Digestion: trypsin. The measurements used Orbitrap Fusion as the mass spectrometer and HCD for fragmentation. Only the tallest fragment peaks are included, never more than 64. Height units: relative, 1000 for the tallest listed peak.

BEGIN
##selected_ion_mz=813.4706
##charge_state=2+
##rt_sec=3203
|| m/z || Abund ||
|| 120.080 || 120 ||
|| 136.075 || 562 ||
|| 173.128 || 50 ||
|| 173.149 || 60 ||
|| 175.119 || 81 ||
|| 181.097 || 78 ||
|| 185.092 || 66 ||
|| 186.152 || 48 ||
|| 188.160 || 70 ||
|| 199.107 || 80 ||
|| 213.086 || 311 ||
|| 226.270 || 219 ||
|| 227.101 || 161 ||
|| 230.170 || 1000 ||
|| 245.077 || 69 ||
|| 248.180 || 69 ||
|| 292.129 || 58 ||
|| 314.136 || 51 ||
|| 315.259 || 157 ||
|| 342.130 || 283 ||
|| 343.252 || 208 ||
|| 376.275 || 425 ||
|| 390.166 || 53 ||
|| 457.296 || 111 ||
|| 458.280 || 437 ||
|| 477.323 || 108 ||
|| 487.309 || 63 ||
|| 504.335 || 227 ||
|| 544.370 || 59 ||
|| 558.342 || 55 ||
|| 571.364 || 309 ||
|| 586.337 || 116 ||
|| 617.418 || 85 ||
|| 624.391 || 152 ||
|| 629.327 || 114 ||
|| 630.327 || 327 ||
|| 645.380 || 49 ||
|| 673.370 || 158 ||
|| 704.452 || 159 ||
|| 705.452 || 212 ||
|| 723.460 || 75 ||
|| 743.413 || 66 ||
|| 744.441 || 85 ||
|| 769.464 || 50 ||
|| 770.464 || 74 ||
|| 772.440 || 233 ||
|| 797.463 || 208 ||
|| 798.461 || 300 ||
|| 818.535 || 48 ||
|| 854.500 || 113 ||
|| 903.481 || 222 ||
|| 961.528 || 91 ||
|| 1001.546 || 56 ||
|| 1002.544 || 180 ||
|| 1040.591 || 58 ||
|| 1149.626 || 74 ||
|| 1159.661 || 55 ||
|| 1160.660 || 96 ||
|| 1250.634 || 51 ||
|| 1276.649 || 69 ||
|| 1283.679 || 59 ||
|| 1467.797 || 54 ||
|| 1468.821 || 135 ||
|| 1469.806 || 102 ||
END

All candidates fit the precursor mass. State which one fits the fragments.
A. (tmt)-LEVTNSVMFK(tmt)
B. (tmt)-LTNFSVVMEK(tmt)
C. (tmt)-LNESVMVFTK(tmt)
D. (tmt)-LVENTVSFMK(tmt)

Best fit: C
Series b and y, matched ions: 4 for A, 4 for B, 15 for C and 4 for D.

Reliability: 0.99
Labelled peaks: 230.17: whole tag, 376.28: y1+, 772.44: b5+, 903.48: b6+, 705.45: y4-H2O+, 343.25: b1+, 1002.54: b7+, 673.37: b4+, 315.26: a1+, 624.39: y3+, 120.08: imm F, 586.34: b3+, 854.50: y5+, 457.30: b2+, 477.32: y2+, 744.44: a5+, 723.46: y4+, 1149.63: b8+, 1283.68: y9+, 1040.59: y7+, 558.34: a3+, 645.38: a4+